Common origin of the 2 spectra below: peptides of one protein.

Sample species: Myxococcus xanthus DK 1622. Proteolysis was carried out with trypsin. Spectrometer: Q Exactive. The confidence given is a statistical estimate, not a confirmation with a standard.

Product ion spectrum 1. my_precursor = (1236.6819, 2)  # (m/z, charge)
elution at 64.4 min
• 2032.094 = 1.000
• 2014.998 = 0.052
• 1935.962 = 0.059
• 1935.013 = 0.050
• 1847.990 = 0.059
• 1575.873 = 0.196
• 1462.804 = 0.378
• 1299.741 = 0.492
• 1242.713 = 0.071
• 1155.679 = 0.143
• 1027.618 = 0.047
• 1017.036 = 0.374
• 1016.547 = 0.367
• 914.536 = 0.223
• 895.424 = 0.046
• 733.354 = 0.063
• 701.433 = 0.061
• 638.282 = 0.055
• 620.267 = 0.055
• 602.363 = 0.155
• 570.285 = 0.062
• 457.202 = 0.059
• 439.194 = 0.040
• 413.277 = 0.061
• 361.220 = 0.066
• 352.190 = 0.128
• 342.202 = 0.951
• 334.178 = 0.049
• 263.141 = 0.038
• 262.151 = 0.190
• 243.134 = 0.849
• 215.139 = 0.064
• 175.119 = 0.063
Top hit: IEVVPSGGSALYGSGALGGVVQLVSR
Est. probability: 0.99
Competing matches: none
Matched peaks:
• 2032.094 = 1.000 (y(22))
• 2014.998 = 0.052 (?)
• 1935.962 = 0.059 (?)
• 1935.013 = 0.050 (y(21))
• 1847.990 = 0.059 (y(20))
• 1575.873 = 0.196 (y(16))
• 1462.804 = 0.378 (y(15))
• 1299.741 = 0.492 (y(14))
• 1242.713 = 0.071 (y(13))
• 1155.679 = 0.143 (y(12))
• 1027.618 = 0.047 (y(10))
• 1017.036 = 0.374 (?)
• 1016.547 = 0.367 (y(22)++)
• 914.536 = 0.223 (y(9))
• 895.424 = 0.046 (?)
• 733.354 = 0.063 (?)
• 701.433 = 0.061 (y(6))
• 638.282 = 0.055 (?)
• 620.267 = 0.055 (?)
• 602.363 = 0.155 (y(5))
• 570.285 = 0.062 (?)
• 457.202 = 0.059 (int PSGGSA)
• 439.194 = 0.040 (?)
• 413.277 = 0.061 (?)
• 361.220 = 0.066 (y(3))
• 352.190 = 0.128 (?)
• 342.202 = 0.951 (b(3))
• 334.178 = 0.049 (int LYG)
• 263.141 = 0.038 (?)
• 262.151 = 0.190 (y(2))
• 243.134 = 0.849 (b(2))
• 215.139 = 0.064 (a(2))
• 175.119 = 0.063 (y(1))

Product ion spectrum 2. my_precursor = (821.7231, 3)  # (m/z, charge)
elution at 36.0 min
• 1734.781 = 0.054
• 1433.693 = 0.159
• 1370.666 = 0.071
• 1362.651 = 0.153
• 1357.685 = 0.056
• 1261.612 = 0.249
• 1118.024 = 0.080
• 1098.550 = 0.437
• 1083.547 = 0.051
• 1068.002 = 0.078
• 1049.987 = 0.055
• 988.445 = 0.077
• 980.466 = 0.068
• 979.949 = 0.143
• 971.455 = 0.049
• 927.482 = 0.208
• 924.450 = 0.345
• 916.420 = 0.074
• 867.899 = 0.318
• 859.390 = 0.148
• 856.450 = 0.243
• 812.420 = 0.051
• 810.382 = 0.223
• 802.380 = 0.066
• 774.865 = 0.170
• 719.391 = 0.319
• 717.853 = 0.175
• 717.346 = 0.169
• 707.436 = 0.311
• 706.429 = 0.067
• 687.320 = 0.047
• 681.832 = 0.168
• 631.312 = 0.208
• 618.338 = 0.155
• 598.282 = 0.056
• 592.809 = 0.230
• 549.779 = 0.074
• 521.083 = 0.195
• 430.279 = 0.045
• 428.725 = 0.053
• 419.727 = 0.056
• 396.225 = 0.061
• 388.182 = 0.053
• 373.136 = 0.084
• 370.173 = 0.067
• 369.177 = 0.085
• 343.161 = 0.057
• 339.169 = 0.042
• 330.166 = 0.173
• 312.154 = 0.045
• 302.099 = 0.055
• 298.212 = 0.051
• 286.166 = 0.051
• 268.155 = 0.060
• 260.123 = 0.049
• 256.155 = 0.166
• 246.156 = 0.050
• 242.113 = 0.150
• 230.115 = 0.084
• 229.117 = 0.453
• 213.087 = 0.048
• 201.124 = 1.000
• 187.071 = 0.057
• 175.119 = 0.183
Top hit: DITGTQLDADATYGNAHTGMLAAR
Est. probability: 0.99
Competing matches: none
Matched peaks:
• 1734.781 = 0.054 (y(17))
• 1433.693 = 0.159 (y(14))
• 1370.666 = 0.071 (?)
• 1362.651 = 0.153 (y(13))
• 1357.685 = 0.056 (?)
• 1261.612 = 0.249 (y(12))
• 1118.024 = 0.080 (y(22)++)
• 1098.550 = 0.437 (y(11))
• 1083.547 = 0.051 (?)
• 1068.002 = 0.078 (?)
• 1049.987 = 0.055 (?)
• 988.445 = 0.077 (?)
• 980.466 = 0.068 (?)
• 979.949 = 0.143 (y(19)-NH3++)
• 971.455 = 0.049 (?)
• 927.482 = 0.208 (y(9))
• 924.450 = 0.345 (y(18)++)
• 916.420 = 0.074 (?)
• 867.899 = 0.318 (y(17)++)
• 859.390 = 0.148 (y(17)-NH3++)
• 856.450 = 0.243 (y(8))
• 812.420 = 0.051 (?)
• 810.382 = 0.223 (y(16)++)
• 802.380 = 0.066 (?)
• 774.865 = 0.170 (y(15)++)
• 719.391 = 0.319 (y(7))
• 717.853 = 0.175 (y(14)++ isotope)
• 717.346 = 0.169 (y(14)++)
• 707.436 = 0.311 (?)
• 706.429 = 0.067 (?)
• 687.320 = 0.047 (?)
• 681.832 = 0.168 (y(13)++)
• 631.312 = 0.208 (y(12)++)
• 618.338 = 0.155 (y(6))
• 598.282 = 0.056 (b(6)-H2O)
• 592.809 = 0.230 (?)
• 549.779 = 0.074 (y(11)++)
• 521.083 = 0.195 (?)
• 430.279 = 0.045 (y(4))
• 428.725 = 0.053 (y(8)++)
• 419.727 = 0.056 (y(8)-H2O++)
• 396.225 = 0.061 (?)
• 388.182 = 0.053 (int TGTQ)
• 373.136 = 0.084 (int DADA)
• 370.173 = 0.067 (?)
• 369.177 = 0.085 (b(4)-H2O)
• 343.161 = 0.057 (?)
• 339.169 = 0.042 (?)
• 330.166 = 0.173 (b(3))
• 312.154 = 0.045 (b(3)-H2O)
• 302.099 = 0.055 (int DAD)
• 298.212 = 0.051 (?)
• 286.166 = 0.051 (?)
• 268.155 = 0.060 (?)
• 260.123 = 0.049 (int TGT)
• 256.155 = 0.166 (?)
• 246.156 = 0.050 (y(2))
• 242.113 = 0.150 (int TGT-H2O)
• 230.115 = 0.084 (int TQ)
• 229.117 = 0.453 (b(2))
• 213.087 = 0.048 (?)
• 201.124 = 1.000 (a(2))
• 187.071 = 0.057 (int DA)
• 175.119 = 0.183 (y(1))

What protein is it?
TonB dependent receptor (MXAN_6716, Q1CXP0).

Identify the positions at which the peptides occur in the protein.
IEVVPSGGSALYGSGALGGVVQLVSR (211-236), DITGTQLDADATYGNAHTGMLAAR (237-260).

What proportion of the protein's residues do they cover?
7% coverage, from 50 of 761 residues.